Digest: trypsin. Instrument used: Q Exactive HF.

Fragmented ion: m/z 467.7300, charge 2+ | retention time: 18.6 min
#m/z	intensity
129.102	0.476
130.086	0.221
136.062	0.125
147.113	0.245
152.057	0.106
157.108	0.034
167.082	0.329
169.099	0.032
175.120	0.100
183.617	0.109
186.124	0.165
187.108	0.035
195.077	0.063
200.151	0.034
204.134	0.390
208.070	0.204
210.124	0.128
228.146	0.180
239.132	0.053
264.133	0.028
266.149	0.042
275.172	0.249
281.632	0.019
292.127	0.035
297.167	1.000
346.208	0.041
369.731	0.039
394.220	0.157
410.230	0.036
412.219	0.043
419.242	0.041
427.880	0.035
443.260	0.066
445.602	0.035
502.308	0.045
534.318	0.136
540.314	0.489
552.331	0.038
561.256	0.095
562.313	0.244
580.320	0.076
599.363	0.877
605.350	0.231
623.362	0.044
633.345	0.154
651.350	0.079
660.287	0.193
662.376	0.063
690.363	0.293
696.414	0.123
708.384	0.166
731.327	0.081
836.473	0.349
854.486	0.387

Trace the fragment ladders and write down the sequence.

Given a precursor m/z of 467.7300 and a charge of 2+, the neutral mass equals 933.445 Da.

The y series goes from the C-terminus, and its starting value is water plus a proton (19.018):
y1 147.113: +128.095 = K
y2 204.134: +57.021 = G
y3 275.172: +71.038 = A
y4 346.208: +71.036 = A
y5 443.260: +97.052 = P
y6 540.314: +97.054 = P
Step from the last y ion to MH+: 394.14 = a gap (residues unknown)

Reading the b ions from the N-terminus, with a proton (1.007) as the start:
b2 228.146: +227.139 = a gap, perhaps A + R, or L/I + N, or Q + V
b(n) 660.287: +432.141 = a gap (residues unknown)
b(n) 731.327: +71.040 = A
From the end of the b ladder to the whole peptide (MH+, less water): 185.12 = a gap, perhaps G + K

Joining the ladders at b 228.146 and y 540.314: 167.00 = S(+79.97)

From these steps alone: [227.139 Da]S(ph)PPAAGK.

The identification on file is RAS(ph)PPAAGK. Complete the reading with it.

227.139 Da is RA, whose residues add up to 227.138.
The peptide's calculated mass is 933.443 Da.

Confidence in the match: confident
What each peak is: 297.167 b3-H3PO4 | 540.314 y6 | 129.102 y1-H2O | 204.134 y2 | 690.363 b8-H3PO4 | 275.172 y3 | 147.113 y1 | 562.313 b6-H3PO4 | 130.086 y1-NH3 | 660.287 b6 | 228.146 b2 | 186.124 y2-H2O | 394.220 b4-H3PO4 | 633.345 b7-H3PO4 | 731.327 b7 | 443.260 y5 | 266.149 internal-PPA | 346.208 y4 | 187.108 y2-NH3 | 200.151 a2 | 169.099 internal-PA